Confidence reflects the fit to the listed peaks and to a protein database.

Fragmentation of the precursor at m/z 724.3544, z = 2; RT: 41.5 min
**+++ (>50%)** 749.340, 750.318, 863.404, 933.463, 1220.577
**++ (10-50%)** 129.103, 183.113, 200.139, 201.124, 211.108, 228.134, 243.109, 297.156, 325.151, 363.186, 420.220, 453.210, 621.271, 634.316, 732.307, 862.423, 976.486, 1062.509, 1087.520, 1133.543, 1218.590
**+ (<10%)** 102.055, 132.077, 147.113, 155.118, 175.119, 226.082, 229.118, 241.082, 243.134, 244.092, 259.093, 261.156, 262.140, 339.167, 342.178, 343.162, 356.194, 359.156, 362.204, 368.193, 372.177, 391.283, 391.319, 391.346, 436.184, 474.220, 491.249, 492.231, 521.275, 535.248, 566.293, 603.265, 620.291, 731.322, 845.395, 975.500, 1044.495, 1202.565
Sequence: NLSAEAIDVDSGTR
Match confidence: very high, 99%
Mods: none | Elemental formula: C58H98N18O25 | Calculated mass: 1446.6951 Da | Precursor mass error: -0.6 ppm | Intensity explained: 54% | Bonds covered: 10 of 13 | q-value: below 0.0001 | Residues the ladder does not order: N1-L2, S11-T13
What each peak is:
- 102.055: E immonium
- 175.119: y1
- 183.113: internal LS-H2O
- 200.139: a2
- 201.124: internal LS
- 211.108: b2-NH3
- 228.134: b2
- 297.156: b3-H2O
- 359.156: internal SAEA
- 368.193: b4-H2O
- 420.220: y4
- 535.248: y5
- 634.316: y6
- 749.340: y7
- 845.395: y8-NH3
- 862.423: y8
- 933.463: y9
- 1044.495: y10-H2O
- 1062.509: y10
- 1133.543: y11
- 1202.565: y12-H2O
- 1220.577: y12
Probable co-eluting peptide: EVNQLIEEETNK, 2+, precursor 723.36. Ions: y1 147.113, b2 229.118, y2 261.156, b3 343.162, y3 362.204, y4 491.249, y5 620.291, y8 975.500

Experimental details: Experimental condition: organism: Treponema phagedenis; material: cell pellet. The proteins had been digested by trypsin. Mass spectrometer: Q Exactive.